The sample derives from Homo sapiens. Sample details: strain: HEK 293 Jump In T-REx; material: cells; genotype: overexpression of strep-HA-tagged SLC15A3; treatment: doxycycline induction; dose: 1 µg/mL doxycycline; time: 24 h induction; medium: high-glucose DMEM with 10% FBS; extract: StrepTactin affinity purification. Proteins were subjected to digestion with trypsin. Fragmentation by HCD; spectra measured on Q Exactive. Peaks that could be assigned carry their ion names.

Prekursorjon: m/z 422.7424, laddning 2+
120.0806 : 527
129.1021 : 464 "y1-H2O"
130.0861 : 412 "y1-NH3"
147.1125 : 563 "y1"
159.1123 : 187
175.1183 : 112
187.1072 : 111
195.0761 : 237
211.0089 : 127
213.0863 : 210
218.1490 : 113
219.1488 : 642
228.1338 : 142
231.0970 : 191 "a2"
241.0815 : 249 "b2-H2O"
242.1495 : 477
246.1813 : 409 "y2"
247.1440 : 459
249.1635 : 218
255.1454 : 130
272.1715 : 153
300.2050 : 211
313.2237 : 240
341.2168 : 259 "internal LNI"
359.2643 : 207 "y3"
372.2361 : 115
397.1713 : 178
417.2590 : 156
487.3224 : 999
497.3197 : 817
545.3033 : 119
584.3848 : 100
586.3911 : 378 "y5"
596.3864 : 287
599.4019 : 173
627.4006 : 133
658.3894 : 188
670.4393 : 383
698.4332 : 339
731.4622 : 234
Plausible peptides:
  EELNIVK | 95%
PTMs: none; Formula: C37H65N9O13; Mass error: +0.1 ppm; Explained intensity: 27%; Order not fixed by the main ion series: L3-N4